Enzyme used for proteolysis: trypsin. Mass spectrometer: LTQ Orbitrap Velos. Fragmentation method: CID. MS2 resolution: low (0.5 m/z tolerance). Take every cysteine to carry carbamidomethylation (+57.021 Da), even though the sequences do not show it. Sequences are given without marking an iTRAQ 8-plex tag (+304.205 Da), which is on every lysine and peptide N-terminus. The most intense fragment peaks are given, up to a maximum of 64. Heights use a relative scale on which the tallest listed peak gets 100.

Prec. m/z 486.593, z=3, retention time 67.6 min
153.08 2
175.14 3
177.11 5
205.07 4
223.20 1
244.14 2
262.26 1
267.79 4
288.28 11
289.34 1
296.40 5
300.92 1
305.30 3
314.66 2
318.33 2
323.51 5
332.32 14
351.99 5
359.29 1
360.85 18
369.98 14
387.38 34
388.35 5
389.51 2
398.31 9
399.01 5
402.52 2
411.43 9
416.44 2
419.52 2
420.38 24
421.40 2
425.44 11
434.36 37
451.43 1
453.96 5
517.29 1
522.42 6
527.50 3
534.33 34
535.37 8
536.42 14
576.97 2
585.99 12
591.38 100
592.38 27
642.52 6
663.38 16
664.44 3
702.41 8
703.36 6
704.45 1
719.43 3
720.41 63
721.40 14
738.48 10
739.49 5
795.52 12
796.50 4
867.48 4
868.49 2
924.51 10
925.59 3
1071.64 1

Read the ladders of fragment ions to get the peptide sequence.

Precursor: m/z 486.593; charge: 3+; neutral mass: 1456.757 Da.

Reading from the C-terminal end, the y series starts at water plus a proton (19.018):
y1 175.14: +156.12 = R
y2 288.28: +113.14 = L/I
y3 387.38: +99.10 = V
y5 591.38: +204.00 = possibly F + G, or G + M(+15.99)
y6 738.48: +147.10 = F
y7 795.52: +57.04 = G
From: last y ion; to: whole peptide (MH+); difference: 662.24 = an unread stretch

b ions, from the N-terminus, starting at a proton (1.007):
b1 420.38: +419.37 = D with the terminal +304.21
b3 663.38: +243.00 = possibly D + Q, or E + N, or G + W, or R + S
b4 720.41: +57.03 = G
b5 867.48: +147.07 = F

Result: D<gap 243.00>GF<gap 204.00>VLR, incomplete where a mass is shown. L = Leu or Ile.

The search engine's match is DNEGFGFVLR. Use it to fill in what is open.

The gap of 243.00 is NE, calculated 243.086.
The gap of 204.00 is GF, calculated 204.090.
Calculated mass 1456.762 Da; observed 1456.757 Da.

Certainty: confident
Fragment annotation:
  175.14 y1
  288.28 y2
  296.40 y5^2
  332.32 b3^2
  360.85 b4^2 or y6-18^2
  369.98 y6^2
  387.38 y3
  388.35 y3 M+1
  398.31 y7^2
  420.38 b1
  421.40 b1 M+1
  425.44 b5-18^2
  434.36 b5^2
  527.50 b7-18^2
  534.33 b2 or y4
  536.42 b7^2
  585.99 b8^2
  591.38 y5
  592.38 y5 M+1
  642.52 b9^2
  663.38 b3
  664.44 b3 M+1
  702.41 b4-18
  720.41 b4
  721.40 b4 M+1
  738.48 y6
  739.49 y6 M+1
  795.52 y7
  796.50 y7 M+1
  867.48 b5
  868.49 b5 M+1
  924.51 y8 or b6